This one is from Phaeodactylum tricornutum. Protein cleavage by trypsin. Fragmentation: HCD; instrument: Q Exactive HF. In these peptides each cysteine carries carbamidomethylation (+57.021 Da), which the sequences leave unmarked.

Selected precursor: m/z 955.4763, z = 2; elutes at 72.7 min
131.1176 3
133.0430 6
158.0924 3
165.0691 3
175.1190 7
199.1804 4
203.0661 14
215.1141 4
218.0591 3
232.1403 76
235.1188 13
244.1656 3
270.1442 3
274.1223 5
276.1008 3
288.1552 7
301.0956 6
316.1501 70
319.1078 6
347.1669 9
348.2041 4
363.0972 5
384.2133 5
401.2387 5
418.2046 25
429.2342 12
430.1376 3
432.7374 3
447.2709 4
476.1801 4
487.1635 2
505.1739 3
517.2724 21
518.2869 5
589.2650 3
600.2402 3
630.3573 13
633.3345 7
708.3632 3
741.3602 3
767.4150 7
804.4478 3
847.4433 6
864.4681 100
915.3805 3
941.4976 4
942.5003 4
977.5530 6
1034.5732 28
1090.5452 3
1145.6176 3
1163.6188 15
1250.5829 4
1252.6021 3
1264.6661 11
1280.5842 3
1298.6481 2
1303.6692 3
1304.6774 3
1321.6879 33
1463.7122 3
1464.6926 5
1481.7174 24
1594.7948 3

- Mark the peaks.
  864.4681 = y8, 232.1403 = y2, 316.1501 = b3, 1321.6879 = y13, 1034.5732 = y10, 418.2046 = y4, 1481.7174 = y14, 517.2724 = y5, 1163.6188 = y11, 203.0661 = b2, 630.3573 = y6, 235.1188 = int PH, 429.2342 = b4, 1264.6661 = y12, 347.1669 = y3, 633.3345 = int PHLVAD, 767.4150 = y7, 288.1552 = a3, 175.1190 = y1, 847.4433 = y8-NH3, 133.0430 = C(cam) immonium, 301.0956 = int CGT-H2O, 319.1078 = int CGT, 977.5530 = y9, 1464.6926 = y14-NH3, 274.1223 = int LC, 401.2387 = a4, 348.2041 = int LPH, 447.2709 = int PHLV, 215.1141 = y2-NH3, 589.2650 = b5, 1304.6774 = y13-H2O isotope, 218.0591 = int CG, 1280.5842 = b12, 915.3805 = b9-H2O, 1252.6021 = a12, 1463.7122 = y14-H2O, 1303.6692 = y13-H2O, 158.0924 = y1-NH3, 741.3602 = y14++, 1594.7948 = y15

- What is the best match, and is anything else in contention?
  SDLLCGTEGLPHLVADGR
Confidence in the match: 99%

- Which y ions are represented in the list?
  y1, y2, y3, y4, y5, y6, y7, y8, y9, y10, y11, y12, y13, y14 and y15.

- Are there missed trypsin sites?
  None present.